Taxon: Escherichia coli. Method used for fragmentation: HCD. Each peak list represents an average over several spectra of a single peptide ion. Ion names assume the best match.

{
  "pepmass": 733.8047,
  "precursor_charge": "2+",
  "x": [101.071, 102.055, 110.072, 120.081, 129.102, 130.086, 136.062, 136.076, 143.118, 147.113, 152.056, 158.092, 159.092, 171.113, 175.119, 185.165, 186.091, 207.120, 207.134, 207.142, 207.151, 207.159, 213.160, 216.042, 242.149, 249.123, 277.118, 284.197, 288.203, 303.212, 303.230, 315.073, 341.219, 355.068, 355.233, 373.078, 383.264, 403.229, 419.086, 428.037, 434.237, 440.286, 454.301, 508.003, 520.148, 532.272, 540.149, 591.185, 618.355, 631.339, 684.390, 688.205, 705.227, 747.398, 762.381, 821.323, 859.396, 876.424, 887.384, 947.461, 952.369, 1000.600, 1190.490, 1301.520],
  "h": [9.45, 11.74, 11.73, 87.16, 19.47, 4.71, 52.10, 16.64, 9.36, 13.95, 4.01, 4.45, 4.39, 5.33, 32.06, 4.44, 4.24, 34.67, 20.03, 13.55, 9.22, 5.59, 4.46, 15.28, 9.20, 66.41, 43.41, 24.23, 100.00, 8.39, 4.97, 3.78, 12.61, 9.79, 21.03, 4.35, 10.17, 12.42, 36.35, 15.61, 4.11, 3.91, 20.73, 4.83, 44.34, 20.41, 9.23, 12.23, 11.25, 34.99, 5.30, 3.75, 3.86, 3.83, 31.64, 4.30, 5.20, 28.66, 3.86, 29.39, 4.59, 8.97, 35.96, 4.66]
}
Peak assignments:
102.055: Imm-E
120.081: Imm-F
136.076: Imm-Y
158.092: y_1-NH3+
175.119: y_1+
186.091: int(AN)
216.042: Imm-Y(ph)
249.123: a_2+
277.118: b_2+
288.203: y_2+
315.073: int(Y(+79.97)A)
355.068: int(EY(+79.97)-H2O)
373.078: int(EY(+79.97))
403.229: y_3+
520.148: b_3+
532.272: y_4+
591.185: b_4+
631.339: y_5+
688.205: b_5-NH3+
705.227: b_5+
762.381: y_6+
859.396: y_7-NH3+
876.424: y_7+
947.461: y_8+
1190.490: y_9+
1301.520: y_10-H2O+
Call: FEY(+79.97)ANMVEDIR
Conf.: 99%
Modified residues: phosphorylation on Y3; Monoisotopic mass: 1465.5949 Da; Share of listed intensity explained: 59%; Protein match: Relaxosome protein TraM (traM, P10026); Protein positions: 100-110; Residues whose order the peaks leave open: F1-E2